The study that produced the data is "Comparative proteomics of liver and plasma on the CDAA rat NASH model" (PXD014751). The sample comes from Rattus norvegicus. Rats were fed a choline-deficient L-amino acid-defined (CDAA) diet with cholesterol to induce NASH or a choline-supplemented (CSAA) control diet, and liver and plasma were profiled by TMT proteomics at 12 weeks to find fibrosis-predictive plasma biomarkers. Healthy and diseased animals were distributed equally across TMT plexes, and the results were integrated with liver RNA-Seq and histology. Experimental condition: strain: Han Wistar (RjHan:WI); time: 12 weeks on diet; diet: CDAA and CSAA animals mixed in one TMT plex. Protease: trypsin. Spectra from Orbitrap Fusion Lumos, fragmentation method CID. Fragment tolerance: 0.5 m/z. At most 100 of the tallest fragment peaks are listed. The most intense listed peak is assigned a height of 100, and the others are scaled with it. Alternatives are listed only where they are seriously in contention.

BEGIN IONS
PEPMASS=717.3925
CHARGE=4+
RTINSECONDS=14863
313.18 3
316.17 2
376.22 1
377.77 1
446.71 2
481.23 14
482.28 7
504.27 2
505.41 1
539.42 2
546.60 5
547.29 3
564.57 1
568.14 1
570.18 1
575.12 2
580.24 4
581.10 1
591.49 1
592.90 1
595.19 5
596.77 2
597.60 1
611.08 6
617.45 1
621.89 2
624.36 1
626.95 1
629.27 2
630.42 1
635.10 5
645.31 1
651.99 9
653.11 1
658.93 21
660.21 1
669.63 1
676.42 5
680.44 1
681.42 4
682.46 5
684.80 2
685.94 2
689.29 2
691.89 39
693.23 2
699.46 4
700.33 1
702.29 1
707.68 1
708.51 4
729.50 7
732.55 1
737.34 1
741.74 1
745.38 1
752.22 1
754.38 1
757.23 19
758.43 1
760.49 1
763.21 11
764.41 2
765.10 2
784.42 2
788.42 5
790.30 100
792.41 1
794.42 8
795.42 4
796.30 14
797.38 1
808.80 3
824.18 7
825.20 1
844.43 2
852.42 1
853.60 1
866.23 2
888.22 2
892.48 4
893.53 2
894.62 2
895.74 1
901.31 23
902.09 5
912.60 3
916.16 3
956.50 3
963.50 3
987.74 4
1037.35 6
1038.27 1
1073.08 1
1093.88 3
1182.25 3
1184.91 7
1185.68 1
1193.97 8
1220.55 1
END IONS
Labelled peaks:
ion	m/z
b15+++	691.89
y4	481.23
y7	794.42
y13++	824.18
b15++	1037.35
y6	681.42
b14++	987.74
y5	580.24
y7 isotope	795.42
b6	892.48
b7	963.50
b16++	1093.88
y2	313.18
b12++	894.62
y5 isotope	581.10
Ranked matches:
  (tmt)-SLAEDFAEQPIK(tmt)DAVITVPAFF - 90%
Chemical formula: C129[13C]8H210N26[15N]2O38
Precursor mass error: -5.6 ppm
Share of listed intensity explained: 22%
Bonds covered: 10 of 21
Source protein: Hypoxia up-regulated protein 1 (Hyou1, Q63617)
Location: 159-180
Taxon: Rattus norvegicus
Observed mass: 2865.541 Da
Specificity: one end was not made by the enzyme